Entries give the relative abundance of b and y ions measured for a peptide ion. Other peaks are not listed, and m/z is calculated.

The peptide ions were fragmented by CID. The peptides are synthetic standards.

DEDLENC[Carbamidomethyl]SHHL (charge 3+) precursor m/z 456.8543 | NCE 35
1) 132.102/1 = y1
2) 203.614/1 = y3++
3) 245.077/129 = b2
4) 247.130/2 = y4++
5) 269.161/3 = y2
6) 327.145/9 = y5++
7) 360.104/35 = b3
8) 384.166/41 = y6++
9) 406.220/6 = y3
10) 448.688/81 = y7++
11) 473.188/7 = b4
12) 493.252/7 = y4
13) 505.230/101 = y8++
14) 550.701/1 = b9++
15) 562.743/999 = y9++
16) 602.230/6 = b5
17) 619.231/11 = b10++
18) 627.264/29 = y10++
19) 653.282/5 = y5
20) 716.273/1 = b6
21) 767.325/7 = y6
22) 876.304/1 = b7
23) 896.368/3 = y7
24) 1009.452/1 = y8

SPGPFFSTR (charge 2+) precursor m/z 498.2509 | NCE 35
1) 175.119/18 = y1
2) 185.092/114 = b2
3) 242.114/92 = b3
4) 276.167/41 = y2
5) 329.171/81 = y5++
6) 339.166/6 = b4
7) 363.199/291 = y3
8) 377.698/322 = y6++
9) 406.208/999 = y7++
10) 454.735/725 = y8++
11) 486.235/33 = b5
12) 510.267/421 = y4
13) 633.303/37 = b6
14) 657.336/313 = y5
15) 720.335/9 = b7
16) 754.388/337 = y6
17) 811.410/591 = y7
18) 821.383/13 = b8
19) 908.462/55 = y8

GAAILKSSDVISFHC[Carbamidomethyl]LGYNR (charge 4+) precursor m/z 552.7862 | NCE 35
1) 175.119/9 = y1
2) 200.103/70 = b3
3) 226.616/13 = y3++
4) 255.127/8 = y4++
5) 289.162/16 = y2
6) 307.145/4 = y7+++
7) 313.187/90 = b4
8) 321.203/4 = b7++
9) 356.168/15 = y8+++
10) 364.719/12 = b8++
11) 385.178/32 = y9+++
12) 391.684/21 = y6++
13) 422.232/48 = b9++
14) 422.873/434 = y10+++
15) 426.271/109 = b5
16) 452.225/30 = y3
17) 455.896/103 = y11+++
18) 460.214/57 = y7++
19) 471.766/145 = b10++
20) 476.261/24 = b14+++
21) 494.238/141 = y12+++
22) 509.247/103 = y4
23) 523.249/46 = y13+++
24) 528.308/150 = b11++
25) 529.605/78 = b15+++
26) 533.748/259 = y8++
27) 554.366/1 = b6
28) 567.299/9 = b16+++
29) 571.824/101 = b12++
30) 577.264/739 = y9++
31) 594.958/179 = y15+++
32) 622.331/40 = y5
33) 632.653/999 = y16+++
34) 633.806/949 = y10++
35) 641.398/30 = b7
36) 645.359/42 = b13++
37) 678.675/20 = b19+++
38) 683.340/101 = y11++
39) 694.026/439 = y18+++
40) 713.888/22 = b14++
41) 717.705/22 = y19+++
42) 728.430/45 = b8
43) 740.854/27 = y12++
44) 782.361/17 = y6
45) 827.886/36 = y14++
46) 843.457/111 = b9
47) 850.445/5 = b16++
48) 878.956/13 = b17++
49) 891.933/7 = y15++
50) 919.420/8 = y7
51) 942.525/219 = b10
52) 948.475/1 = y16++
53) 960.488/4 = b18++
54) 1017.509/3 = b19++
55) 1055.609/3 = b11
56) 1066.489/2 = y8
57) 1142.642/1 = b12
58) 1153.521/1 = y9